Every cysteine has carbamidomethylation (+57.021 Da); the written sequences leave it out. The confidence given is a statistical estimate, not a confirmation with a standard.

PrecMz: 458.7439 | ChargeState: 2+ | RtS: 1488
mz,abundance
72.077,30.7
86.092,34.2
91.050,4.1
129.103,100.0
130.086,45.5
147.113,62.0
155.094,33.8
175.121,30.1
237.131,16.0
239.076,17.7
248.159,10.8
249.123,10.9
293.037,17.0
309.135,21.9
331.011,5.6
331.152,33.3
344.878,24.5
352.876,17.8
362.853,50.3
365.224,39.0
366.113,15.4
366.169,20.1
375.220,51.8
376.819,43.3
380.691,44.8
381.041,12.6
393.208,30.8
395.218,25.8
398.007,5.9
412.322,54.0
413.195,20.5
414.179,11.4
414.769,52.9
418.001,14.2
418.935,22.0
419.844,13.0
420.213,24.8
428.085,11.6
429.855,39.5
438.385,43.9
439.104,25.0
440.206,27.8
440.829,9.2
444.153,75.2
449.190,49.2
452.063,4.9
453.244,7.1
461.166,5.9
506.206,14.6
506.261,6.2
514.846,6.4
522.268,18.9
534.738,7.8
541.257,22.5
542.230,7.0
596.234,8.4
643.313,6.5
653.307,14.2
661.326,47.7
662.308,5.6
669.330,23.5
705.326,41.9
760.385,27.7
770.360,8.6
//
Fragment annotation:
- a2+, 129.103
- y1+, 147.113
- b4-H2O+, 375.220
- y5+, 661.326
- y1-NH3+, 130.086
- y6+, 760.385
- b6+, 669.330
- b5+, 522.268
- y2+, 248.159
- y5-H2O+, 643.313
- y4-H2O+, 506.261
Match: GVVHEFTK
Chance of being right: 0.90
Elemental formula: C42H65N11O12; Mass error: -8.9 ppm; Source protein: Large ribosomal subunit protein eL20 (rplX, I3R0W1); Residues: 14-21; Organism: Haloferax mediterranei; Neutral mass: 915.473 Da; Residues the ladder does not order: G1-V2, H4-E5

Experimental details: In terms of species, the sample is from Haloferax mediterranei ATCC 33500. For digestion, trypsin was used. Peptides were fragmented with CID.